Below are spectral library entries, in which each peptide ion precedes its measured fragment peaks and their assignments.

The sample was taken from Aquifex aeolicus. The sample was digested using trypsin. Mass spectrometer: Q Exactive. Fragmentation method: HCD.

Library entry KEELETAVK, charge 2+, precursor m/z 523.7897
151.0420	27	?
171.2427	25	?
175.1190	40	?
240.1344	37	b2-18
246.1814	29	y2
258.1449	32	b2
300.0601	38	?
301.0596	97	?
302.0609	100	?
303.0582	78	?
349.9675	36	?
352.1637	23	?
402.9846	26	?
418.2664	38	y4
420.0320	47	?
515.2735	49	precursor-17(2+)
712.3549	31	b6-18
771.4275	31	y7-18
783.3824	36	b7-18
789.4388	66	y7
801.3989	46	b7
900.4677	44	b8
918.4733	99	y8
Probability: 99%

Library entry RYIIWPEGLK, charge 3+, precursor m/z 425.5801
159.0797	10	?
159.0916	100	imm(W)
170.0594	17	?
175.1185	10	?
187.0862	19	?
195.6799	8	?
200.6193	11	?
251.1027	12	?
255.9437	8	?
262.3584	9	?
272.1596	16	y5(2+)
284.1234	18	int. PEG
301.8115	16	?
303.1780	10	?
317.2177	15	y3
369.2116	10	?
397.2068	12	int. PEGL
400.1617	12	?
400.2279	12	?
405.2596	19	a3
433.2567	35	b3
446.2609	12	y4
456.2464	11	?
457.2536	19	?
518.3441	33	a4
543.3162	64	y5
546.3398	70	b4
704.4218	12	?
729.3934	11	y6
Probability: 99%

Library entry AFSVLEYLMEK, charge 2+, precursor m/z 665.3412
159.0909	7	?
159.1129	26	int. SV-28
175.1184	10	?
183.1484	7	?
185.1644	7	?
187.1073	19	int. SV
191.1177	100	a2
197.1279	7	?
201.1232	14	?
215.1390	6	int. LE-28
219.1126	43	b2
229.1180	9	?
243.1340	19	int. LE
244.1650	21	?
253.1299	11	?
258.1440	11	y2-18
273.1264	8	?
276.1548	14	y2
288.1343	44	b3-18
293.1128	6	int. EY
306.1449	26	b3
316.1654	6	?
343.1606	8	?
359.2082	11	?
387.2028	16	b4-18
406.1972	19	int. LEY
407.1963	33	y3
429.2374	7	int. SVLE
519.2849	7	int. LEYL
520.2796	31	y4
574.2894	8	?
649.3217	11	?
683.3423	32	y5
744.4296	8	?
762.4027	15	?
812.3845	39	y6
925.4702	67	y7
1024.5405	18	y8
1111.5687	50	y9
1113.5616	15	?
Probability: 99%